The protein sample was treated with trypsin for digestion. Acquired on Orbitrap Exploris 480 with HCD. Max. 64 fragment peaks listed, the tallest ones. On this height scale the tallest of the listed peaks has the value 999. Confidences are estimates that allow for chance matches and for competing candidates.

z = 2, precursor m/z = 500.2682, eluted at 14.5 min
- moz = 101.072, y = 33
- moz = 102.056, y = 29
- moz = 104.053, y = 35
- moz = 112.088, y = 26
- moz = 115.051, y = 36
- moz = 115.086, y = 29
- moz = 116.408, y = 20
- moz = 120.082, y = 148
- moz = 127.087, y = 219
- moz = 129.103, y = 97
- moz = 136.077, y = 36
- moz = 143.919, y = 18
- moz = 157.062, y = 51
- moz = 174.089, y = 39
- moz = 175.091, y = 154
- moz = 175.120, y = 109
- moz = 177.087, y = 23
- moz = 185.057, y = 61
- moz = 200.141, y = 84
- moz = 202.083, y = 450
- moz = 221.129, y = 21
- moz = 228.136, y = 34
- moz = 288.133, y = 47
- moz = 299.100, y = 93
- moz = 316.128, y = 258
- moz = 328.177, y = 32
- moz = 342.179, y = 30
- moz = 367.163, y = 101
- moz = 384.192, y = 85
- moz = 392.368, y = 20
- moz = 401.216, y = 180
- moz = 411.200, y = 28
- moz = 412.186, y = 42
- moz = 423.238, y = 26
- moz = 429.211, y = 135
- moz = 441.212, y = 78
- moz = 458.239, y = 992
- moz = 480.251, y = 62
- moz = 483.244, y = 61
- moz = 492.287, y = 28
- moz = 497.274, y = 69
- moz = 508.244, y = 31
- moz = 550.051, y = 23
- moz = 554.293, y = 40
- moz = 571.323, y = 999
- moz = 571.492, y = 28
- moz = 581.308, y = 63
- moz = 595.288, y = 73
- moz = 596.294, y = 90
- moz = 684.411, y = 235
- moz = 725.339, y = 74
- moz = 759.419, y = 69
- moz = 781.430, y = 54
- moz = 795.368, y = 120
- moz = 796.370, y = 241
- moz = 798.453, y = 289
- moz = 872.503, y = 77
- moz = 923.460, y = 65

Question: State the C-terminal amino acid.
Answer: Arginine (R)

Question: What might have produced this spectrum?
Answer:
  SNNLLGPER | very strong

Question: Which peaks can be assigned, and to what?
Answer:
- y1, 175.12
- y3, 401.22
- y4, 458.24
- y5, 571.32
- y6, 684.41
- y7, 798.45
- b2, 202.08
- b3, 316.13
- b4, 429.21
- y3-NH3, 384.19
- y4-NH3, 441.21
- y5-NH3, 554.29
- y7-NH3, 781.43
- b2-NH3, 185.06
- b3-NH3, 299.10
- b4-H2O, 411.20
- b4-NH3, 412.19
- b6-H2O, 581.31
- a2, 174.09
- a3, 288.13
- int(NL-CO), 200.14
- int(NL), 228.14
- int(NNL), 342.18
- imm(E), 102.06
- imm(R-NH3), 112.09

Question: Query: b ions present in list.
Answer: b2, b3 and b4.

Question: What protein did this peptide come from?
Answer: Histidine kinase (C3Y92_01785, A0A4P6HXP9, Solidesulfovibrio carbinolicus), residues 213 to 221.